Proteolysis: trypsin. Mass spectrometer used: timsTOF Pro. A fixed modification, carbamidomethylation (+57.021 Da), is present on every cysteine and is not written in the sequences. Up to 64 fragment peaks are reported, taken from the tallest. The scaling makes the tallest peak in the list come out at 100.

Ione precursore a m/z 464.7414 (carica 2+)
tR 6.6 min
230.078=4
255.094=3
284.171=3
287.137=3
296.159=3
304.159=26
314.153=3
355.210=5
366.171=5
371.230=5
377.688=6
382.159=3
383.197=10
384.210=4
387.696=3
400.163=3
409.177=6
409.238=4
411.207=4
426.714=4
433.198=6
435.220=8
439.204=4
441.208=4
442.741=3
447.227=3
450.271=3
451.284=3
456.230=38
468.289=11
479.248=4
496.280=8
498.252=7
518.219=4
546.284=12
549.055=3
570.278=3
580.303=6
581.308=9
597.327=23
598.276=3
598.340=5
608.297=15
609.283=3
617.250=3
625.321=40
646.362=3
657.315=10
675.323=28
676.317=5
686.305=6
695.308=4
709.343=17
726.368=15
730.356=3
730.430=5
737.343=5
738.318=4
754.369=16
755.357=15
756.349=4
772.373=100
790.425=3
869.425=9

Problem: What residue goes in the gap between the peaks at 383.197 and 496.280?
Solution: It works out to 113.083, which fits leucine or isoleucine (L/I) (residue mass 113.084).

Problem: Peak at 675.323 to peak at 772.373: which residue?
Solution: The spacing comes out at 97.050. That corresponds to proline (P), residue mass 97.053.

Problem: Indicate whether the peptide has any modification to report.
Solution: No, none to report.

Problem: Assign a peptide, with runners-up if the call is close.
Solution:
* RPELEER (high, 99%)

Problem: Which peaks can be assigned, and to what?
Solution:
m/z 304.159: y2 +ER
m/z 433.198: y3 +E
m/z 546.284: y4 +L
m/z 675.323: y5 +E
m/z 772.373: y6 +P
m/z 383.197: b3 +RPE
m/z 496.280: b4 +L
m/z 625.321: b5 +E
m/z 754.369: b6 +E
m/z 377.688: b6 2+
m/z 287.137: y2-NH3
m/z 657.315: y5-H2O
m/z 755.357: y6-NH3
m/z 366.171: b3-NH3
m/z 479.248: b4-NH3
m/z 608.297: b5-NH3
m/z 737.343: b6-NH3
m/z 355.210: a3
m/z 468.289: a4
m/z 597.327: a5
m/z 726.368: a6
m/z 456.230: precursor-NH3 2+